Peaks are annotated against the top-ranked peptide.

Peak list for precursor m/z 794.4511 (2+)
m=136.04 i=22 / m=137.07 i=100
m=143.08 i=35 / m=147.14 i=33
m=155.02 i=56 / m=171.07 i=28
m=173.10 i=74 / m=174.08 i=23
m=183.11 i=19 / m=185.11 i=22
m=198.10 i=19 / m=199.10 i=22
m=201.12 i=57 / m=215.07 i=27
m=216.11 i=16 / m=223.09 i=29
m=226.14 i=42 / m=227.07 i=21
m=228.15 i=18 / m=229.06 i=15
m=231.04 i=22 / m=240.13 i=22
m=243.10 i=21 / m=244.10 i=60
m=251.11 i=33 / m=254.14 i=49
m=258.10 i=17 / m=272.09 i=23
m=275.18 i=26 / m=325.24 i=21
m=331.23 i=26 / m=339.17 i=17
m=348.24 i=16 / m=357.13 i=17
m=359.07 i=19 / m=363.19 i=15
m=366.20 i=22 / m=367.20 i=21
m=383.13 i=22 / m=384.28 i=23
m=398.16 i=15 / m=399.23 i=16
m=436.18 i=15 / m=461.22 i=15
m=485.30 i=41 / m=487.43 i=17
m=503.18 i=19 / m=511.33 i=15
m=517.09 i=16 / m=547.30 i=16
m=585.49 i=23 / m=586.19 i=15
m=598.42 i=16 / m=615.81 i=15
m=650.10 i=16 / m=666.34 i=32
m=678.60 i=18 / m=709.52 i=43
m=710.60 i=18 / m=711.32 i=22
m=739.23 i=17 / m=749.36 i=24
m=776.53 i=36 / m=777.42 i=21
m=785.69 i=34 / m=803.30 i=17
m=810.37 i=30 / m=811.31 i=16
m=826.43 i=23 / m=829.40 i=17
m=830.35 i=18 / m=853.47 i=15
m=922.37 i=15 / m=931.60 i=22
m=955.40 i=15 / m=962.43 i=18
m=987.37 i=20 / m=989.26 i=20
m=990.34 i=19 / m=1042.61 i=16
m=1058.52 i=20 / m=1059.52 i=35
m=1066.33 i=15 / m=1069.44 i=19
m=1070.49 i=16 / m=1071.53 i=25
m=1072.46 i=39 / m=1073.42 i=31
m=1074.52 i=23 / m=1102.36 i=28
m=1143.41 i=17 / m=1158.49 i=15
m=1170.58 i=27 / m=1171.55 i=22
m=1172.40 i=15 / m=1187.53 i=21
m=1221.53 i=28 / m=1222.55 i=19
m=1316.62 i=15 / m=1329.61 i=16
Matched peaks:
155.02,y1
254.14,y2
367.20,y3
666.34,y6
398.16,y7(2+)
931.60,y8
1059.52,y9
1187.53,y10
709.52,y12(2+)
171.07,b2
272.09,b3
922.37,b8
1221.53,b11
137.07,y1-H2O
1170.58,y10-NH3
383.13,b4-H2O
962.43,b9-NH3
143.08,a2
244.10,a3
1316.62,y11 or b12-H2O
785.69,parent-H2O(2+)
1171.55,y10-NH3 13C
1222.55,b11 13C
First choice: GITEQQK[Label:13C(6)15N(2)]EGLEIVK[Label:13C(6)15N(2)] (confidence 0.99)
Modified residues: a heavy SILAC label on K7 and a heavy SILAC label on K14
Chemical formula: C56[13C]12H118N14[15N]4O24
Calculated mass: 1586.8850 Da
Error: +1.6 ppm
Explained intensity: 30%
Cleavages seen: 10 of 13
Protein match: X-ray repair cross-complementing protein 5 (XRCC5, P13010)
Protein positions: 196-209
Organism: Homo sapiens
Observed mass: 1586.888 Da
Residues the ladder does not order: G1-I2, G9-E11

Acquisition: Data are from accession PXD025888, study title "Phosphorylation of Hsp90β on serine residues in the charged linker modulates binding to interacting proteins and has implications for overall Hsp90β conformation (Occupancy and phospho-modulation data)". Organism: Homo sapiens. The instrument in this experiment was Orbitrap Fusion. Fragment m/z values are accurate only to about 0.5.